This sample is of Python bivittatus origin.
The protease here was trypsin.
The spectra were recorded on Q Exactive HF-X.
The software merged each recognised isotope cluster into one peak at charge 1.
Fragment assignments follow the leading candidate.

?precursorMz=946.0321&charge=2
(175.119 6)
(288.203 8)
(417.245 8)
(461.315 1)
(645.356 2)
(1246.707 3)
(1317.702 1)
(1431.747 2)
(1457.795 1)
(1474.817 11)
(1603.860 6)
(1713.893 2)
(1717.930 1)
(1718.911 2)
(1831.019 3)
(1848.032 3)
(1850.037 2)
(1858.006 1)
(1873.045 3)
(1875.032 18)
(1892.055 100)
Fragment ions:
ion	m/z
y1	175.119
y2	288.203
y3	417.245
b1	461.315
y5	645.356
b8	1246.707
b10-NH3	1457.795
b10	1474.817
b11	1603.860
Peptide matches:
1) [TMTpro]-RNTLLQSELDELR (0.90)
Molecular formula: C74[13C]7H140N22[15N]2O27
Calculated monoisotopic mass: 1890.0495 Da
Intensity explained: 25%
Bonds covered: 5 of 12
Source protein: Myosin heavy chain, cardiac muscle isoform isoform X3 (LOC103050634, A0A9F2QWV4)
Location: 1767-1779
Protein's organism: Python bivittatus